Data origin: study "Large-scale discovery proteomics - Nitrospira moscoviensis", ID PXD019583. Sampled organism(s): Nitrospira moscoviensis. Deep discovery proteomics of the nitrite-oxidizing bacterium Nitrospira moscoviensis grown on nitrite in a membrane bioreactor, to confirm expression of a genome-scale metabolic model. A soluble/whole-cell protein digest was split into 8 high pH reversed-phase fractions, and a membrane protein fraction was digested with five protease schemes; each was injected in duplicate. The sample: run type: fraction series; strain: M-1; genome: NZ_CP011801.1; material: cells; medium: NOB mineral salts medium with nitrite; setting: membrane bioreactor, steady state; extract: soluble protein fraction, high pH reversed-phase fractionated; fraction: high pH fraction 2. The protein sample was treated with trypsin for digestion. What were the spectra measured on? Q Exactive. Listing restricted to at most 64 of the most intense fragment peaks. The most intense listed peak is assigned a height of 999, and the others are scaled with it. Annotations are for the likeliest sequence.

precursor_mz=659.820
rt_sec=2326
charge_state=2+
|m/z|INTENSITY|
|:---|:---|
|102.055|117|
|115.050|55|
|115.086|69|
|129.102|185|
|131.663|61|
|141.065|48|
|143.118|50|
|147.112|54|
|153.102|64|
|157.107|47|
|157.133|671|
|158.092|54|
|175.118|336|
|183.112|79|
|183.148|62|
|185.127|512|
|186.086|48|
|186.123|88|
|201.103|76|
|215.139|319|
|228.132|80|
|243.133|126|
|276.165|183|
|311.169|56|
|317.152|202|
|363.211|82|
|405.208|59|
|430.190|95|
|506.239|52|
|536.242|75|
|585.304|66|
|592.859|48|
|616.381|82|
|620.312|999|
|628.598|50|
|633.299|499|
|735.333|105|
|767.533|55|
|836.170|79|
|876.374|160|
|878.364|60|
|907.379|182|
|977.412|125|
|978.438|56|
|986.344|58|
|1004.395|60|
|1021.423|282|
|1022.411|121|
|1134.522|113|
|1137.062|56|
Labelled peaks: y1 +R = 175.12, y5 = 620.31, y6 +D = 735.33, y8 +GD = 907.38, y9 +N = 1021.42, y10 +I = 1134.52, b2 +AI = 185.13, y1-H2O = 157.11, y1-NH3 = 158.09, y4-NH3 = 506.24, y9-NH3 = 1004.40, a2 = 157.13, int(GQ) = 186.09, int(IN) = 228.13
Top hit: AIINGDDPYGQR (prob. 0.99)
Matched intensity: 49%
Cleavages seen: 6 of 11
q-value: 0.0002
Source protein: UDP-N-acetylmuramoyl-L-alanyl-D-glutamate--2,6-diaminopimelate ligase (murE, A0A0K2G7X0)
Precursor neutral mass: 1317.625 Da
Residues whose order the peaks leave open: A1-I2, G5-D6, P8-Q11